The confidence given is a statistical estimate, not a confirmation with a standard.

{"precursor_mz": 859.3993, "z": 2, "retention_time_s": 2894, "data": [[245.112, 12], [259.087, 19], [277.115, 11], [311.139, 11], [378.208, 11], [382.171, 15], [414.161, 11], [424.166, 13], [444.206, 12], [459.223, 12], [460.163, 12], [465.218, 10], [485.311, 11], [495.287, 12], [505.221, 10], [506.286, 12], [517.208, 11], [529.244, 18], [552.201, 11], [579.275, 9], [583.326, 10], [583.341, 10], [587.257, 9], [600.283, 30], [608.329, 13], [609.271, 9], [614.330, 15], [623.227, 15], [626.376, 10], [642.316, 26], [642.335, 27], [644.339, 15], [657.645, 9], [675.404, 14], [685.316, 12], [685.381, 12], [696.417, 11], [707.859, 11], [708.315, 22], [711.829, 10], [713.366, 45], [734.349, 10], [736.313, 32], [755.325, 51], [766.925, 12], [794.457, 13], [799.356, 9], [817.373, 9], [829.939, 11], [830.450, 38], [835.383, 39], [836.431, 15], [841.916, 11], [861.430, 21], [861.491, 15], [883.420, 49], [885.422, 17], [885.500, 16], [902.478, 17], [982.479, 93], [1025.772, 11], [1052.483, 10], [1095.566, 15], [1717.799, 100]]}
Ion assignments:
- 259.09: y2-H2O
- 424.17: y3
- 460.16: b5
- 623.23: b6
- 708.32: a7
- 736.31: b7
- 755.33: y6
- 817.37: b8-H2O
- 835.38: b8
- 883.42: y7
- 982.48: y8
- 1095.57: y9
Possible identities:
- TGADDYLVKPFSFEE | 90%
Molecular formula: C79H112N16O27
Error: -2.5 ppm
Bond coverage: 6 of 14
From protein: Two-component response regulator protein (CCNA_01351, A0A0H3C6A7)
Location: 101-115
Species: Caulobacter vibrioides
Measured neutral mass: 1716.784 Da

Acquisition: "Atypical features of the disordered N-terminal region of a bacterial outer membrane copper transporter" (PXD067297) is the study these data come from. The biological source of the sample is Caulobacter vibrioides NA1000. Conditions of this sample: strain: NA1000; medium: PYE. Digestion was done with trypsin. Measured on timsTOF Pro.